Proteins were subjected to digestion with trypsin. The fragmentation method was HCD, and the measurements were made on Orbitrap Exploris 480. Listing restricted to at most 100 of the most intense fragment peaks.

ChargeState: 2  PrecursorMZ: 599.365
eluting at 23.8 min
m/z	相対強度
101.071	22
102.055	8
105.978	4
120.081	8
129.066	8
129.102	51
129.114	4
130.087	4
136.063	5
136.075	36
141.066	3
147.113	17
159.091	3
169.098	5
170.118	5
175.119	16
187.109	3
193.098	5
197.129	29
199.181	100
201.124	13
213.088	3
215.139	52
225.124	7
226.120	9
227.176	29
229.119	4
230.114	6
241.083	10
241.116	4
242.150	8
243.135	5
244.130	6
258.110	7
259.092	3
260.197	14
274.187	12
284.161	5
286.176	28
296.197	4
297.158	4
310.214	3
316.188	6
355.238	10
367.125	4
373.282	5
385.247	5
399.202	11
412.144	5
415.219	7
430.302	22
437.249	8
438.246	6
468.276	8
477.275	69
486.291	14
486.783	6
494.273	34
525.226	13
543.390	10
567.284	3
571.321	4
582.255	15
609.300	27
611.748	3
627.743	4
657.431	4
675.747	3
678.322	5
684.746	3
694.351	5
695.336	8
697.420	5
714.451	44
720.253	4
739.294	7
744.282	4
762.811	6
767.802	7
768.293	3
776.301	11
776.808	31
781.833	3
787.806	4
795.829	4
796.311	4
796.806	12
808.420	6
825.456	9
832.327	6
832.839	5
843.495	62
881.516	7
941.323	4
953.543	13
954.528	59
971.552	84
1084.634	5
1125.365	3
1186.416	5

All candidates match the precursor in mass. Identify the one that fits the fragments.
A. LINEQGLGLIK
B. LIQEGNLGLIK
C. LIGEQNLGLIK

Answer: B

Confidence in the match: 99%
What each peak is:
101.071 immonium Q
102.055 immonium E
129.102 y1-H2O
130.087 y1-NH3
147.113 y1
199.181 a2
227.176 b2
230.114 QE-CO internal
242.150 IQ internal
258.110 QE internal
260.197 y2
355.238 b3
373.282 y3
430.302 y4
477.275 y9-H2O++
543.390 y5
657.431 y6
697.420 y7-NH3
714.451 y7
808.420 b8-NH3
825.456 b8
843.495 y8
953.543 y9-H2O
954.528 y9-NH3
971.552 y9
1084.634 y10